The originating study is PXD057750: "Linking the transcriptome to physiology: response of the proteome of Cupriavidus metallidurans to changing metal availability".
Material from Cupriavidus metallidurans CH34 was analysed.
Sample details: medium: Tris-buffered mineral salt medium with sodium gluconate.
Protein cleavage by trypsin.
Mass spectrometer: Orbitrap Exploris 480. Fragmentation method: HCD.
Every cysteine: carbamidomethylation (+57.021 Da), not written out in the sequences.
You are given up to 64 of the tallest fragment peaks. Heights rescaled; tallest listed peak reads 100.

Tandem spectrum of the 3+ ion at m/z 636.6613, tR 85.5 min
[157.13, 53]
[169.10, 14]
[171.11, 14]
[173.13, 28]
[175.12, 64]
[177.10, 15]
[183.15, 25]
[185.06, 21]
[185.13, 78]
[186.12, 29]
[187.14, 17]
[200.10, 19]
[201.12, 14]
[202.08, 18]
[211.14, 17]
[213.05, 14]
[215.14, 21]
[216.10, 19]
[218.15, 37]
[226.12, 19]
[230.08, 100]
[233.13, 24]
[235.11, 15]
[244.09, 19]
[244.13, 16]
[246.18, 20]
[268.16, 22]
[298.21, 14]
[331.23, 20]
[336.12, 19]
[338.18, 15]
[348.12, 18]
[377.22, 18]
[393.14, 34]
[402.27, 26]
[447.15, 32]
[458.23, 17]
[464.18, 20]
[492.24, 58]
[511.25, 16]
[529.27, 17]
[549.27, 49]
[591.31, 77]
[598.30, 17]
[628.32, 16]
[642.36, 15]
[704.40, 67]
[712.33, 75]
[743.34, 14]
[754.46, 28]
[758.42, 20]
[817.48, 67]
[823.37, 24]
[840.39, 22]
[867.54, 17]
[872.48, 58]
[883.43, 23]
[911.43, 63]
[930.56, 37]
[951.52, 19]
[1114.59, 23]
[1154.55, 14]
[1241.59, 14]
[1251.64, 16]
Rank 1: DNYAVGDDKLLIVTTDR
Probability: 0.99
Modified residues: none; Calculated monoisotopic mass: 1906.9636 Da; Precursor mass error: -0.8 ppm; Explained intensity: 33%; Bonds covered: 9 of 16; Neutral mass: 1906.962 Da; Order taken from the database: D1-N2, V5-K9, T14-D16
Fragment assignments:
y_1	175.12
y_4	492.24
y_5	591.31
y_6	704.40
y_7	817.48
y_8	930.56
y_14^2	758.42
b_2	230.08
b_3	393.14
b_4	464.18
b_2-NH3	213.05
b_4-NH3	447.15
a_2	202.08